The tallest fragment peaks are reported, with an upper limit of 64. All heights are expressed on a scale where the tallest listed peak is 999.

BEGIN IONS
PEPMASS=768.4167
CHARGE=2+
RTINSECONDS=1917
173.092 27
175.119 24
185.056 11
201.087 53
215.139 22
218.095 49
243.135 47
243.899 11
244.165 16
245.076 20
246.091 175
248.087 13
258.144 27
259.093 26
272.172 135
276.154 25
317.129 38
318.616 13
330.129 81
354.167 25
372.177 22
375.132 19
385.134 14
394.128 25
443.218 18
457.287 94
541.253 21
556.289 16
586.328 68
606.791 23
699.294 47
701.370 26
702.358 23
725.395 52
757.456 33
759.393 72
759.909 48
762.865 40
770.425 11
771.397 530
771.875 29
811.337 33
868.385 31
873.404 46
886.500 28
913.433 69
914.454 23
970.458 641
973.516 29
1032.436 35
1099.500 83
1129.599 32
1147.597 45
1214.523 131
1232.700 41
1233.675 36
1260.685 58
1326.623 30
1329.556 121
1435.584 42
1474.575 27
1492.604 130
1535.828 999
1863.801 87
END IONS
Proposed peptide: RVTSSLLESSSIEK (fairly confident, 90%)
PTMs: none
Mass error: -0.9 ppm
Source protein: Proteasome subunit alpha type (PUP2, Q59PZ1)
Location: 53-66
Matched peaks: 276.154 y2 | 757.456 b7 | 886.500 b8 | 973.516 b9 | 1147.597 b11 | 1260.685 b12 | 258.144 y2-H2O | 1129.599 b11-H2O | 759.909 parent-NH3++ | 1535.828 parent

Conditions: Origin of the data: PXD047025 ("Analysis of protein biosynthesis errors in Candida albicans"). In terms of species, the sample is from Candida albicans. The sample: strain: T0; genotype: wild type; material: cells; medium: YPD; time: exponential phase (OD 1.0-1.5). Digestion was done with trypsin. Run on Q Exactive.